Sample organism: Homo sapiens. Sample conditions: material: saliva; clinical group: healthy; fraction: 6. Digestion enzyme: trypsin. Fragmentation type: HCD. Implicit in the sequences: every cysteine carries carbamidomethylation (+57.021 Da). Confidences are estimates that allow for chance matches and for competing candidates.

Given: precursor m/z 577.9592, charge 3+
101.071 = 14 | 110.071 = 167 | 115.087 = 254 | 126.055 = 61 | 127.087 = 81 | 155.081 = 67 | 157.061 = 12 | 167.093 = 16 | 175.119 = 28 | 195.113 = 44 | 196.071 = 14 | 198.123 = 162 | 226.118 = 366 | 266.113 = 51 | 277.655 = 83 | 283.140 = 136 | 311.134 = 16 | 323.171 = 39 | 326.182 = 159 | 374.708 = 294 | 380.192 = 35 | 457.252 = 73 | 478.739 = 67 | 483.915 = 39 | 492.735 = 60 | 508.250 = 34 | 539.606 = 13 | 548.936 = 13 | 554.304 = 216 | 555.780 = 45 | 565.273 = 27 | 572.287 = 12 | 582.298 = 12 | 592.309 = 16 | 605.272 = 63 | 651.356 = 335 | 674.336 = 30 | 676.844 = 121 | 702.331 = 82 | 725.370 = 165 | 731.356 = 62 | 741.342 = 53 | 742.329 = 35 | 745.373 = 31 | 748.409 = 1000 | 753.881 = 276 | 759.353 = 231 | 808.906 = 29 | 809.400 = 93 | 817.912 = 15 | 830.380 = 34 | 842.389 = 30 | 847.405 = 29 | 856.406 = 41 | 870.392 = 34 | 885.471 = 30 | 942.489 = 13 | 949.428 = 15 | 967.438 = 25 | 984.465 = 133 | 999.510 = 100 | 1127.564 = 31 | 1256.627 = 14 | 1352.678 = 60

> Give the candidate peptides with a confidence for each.
PQGPPQQGGHPPPPQGR
Assignment confidence: 99%

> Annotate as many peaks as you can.
175.119: y1, 457.252: y4, 554.304: y5, 277.655: y5 2+, 651.356: y6, 326.182: y6 2+, 748.409: y7, 374.708: y7 2+, 885.471: y8, 942.489: y9, 999.510: y10, 1127.564: y11, 1352.678: y13, 676.844: y13 2+, 725.370: y14 2+, 483.915: y14 3+, 753.881: y15 2+, 817.912: y16 2+, 226.118: b2, 283.140: b3, 380.192: b4, 847.405: b9, 984.465: b10, 492.735: b10 2+, 555.780: y11-NH3 2+, 745.373: y15-NH3 2+, 809.400: y16-NH3 2+, 266.113: b3-NH3, 830.380: b9-NH3, 967.438: b10-NH3, 198.123: a2, 572.287: prec-NH3 3+, 127.087: internal GP-CO, 155.081: internal GP, 195.113: internal PP, 323.171: internal PPQ, 508.250: internal PPQQG, 565.273: internal PPQQGG, 101.071: imm Q, 110.071: imm H